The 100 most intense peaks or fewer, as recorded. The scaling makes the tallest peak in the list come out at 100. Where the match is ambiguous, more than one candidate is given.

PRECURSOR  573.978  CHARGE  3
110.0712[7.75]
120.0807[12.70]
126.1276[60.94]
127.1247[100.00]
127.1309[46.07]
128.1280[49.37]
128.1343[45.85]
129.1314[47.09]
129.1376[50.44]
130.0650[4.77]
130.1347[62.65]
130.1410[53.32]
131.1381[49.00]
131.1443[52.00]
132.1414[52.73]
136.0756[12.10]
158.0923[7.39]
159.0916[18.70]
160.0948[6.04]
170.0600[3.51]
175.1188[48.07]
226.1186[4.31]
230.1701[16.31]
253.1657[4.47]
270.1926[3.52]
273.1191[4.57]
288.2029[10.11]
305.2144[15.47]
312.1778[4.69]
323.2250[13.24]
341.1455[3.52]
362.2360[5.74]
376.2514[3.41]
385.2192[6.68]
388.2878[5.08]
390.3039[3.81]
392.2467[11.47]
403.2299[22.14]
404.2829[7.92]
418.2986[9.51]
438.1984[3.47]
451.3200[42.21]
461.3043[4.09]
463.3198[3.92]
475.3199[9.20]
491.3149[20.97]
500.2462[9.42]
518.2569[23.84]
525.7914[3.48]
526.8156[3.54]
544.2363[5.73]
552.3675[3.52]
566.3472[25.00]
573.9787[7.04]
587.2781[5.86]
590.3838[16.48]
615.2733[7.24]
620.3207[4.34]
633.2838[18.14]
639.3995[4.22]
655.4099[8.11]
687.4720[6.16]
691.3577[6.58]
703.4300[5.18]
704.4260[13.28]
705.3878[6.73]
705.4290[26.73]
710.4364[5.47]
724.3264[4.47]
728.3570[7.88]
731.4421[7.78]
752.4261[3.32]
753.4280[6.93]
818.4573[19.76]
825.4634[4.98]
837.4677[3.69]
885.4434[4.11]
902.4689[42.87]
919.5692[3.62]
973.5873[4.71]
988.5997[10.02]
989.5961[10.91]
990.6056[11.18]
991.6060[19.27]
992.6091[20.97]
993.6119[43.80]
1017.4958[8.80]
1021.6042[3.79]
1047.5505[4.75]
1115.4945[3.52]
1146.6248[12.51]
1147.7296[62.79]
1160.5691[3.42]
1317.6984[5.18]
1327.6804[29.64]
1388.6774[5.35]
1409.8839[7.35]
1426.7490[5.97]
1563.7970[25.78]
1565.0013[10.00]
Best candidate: [+304.2071]-GLLDDLRN[+0.9840]DLDR
Estimated confidence: high
Modifications: a TMTpro tag on the N-terminus and deamidation on N8
Formula: C66[13C]7H123N19[15N]2O26
Theoretical neutral mass: 1718.9124 Da
Backbone bonds with an ion: 8 of 11
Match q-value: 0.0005
From protein: Cytoskeleton-associated protein 4 (Ckap4, Q8BMK4)
Residues: 552-563
Observed mass: 1718.912 Da
Fragment ions: reporter ion 126.13, reporter ion 127.12, reporter ion 127.13, reporter ion 128.13, reporter ion 128.13, reporter ion 129.13, reporter ion 129.14, reporter ion 130.13, reporter ion 130.14, reporter ion 131.14, reporter ion 131.14, reporter ion 132.14, y1-NH3 158.09, y1 175.12, y2-NH3 273.12, whole tag 305.21, b1 362.24, y3-H2O 385.22, y3 403.23, b2 475.32, y4-H2O 500.25, y4 518.26, precursor³⁺ 573.98, y5-H2O 615.27, y5 633.28, b4 703.43, b5 818.46, y7-NH3 885.44, y7 902.47, y8 1017.50, y9-NH3 1115.49, b9 1317.70

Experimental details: This one is from Mus musculus. Sample details: material: chondrocytes; extract: total protein (unenriched); fraction: 07. Protease: trypsin. The data come from Orbitrap Fusion Lumos.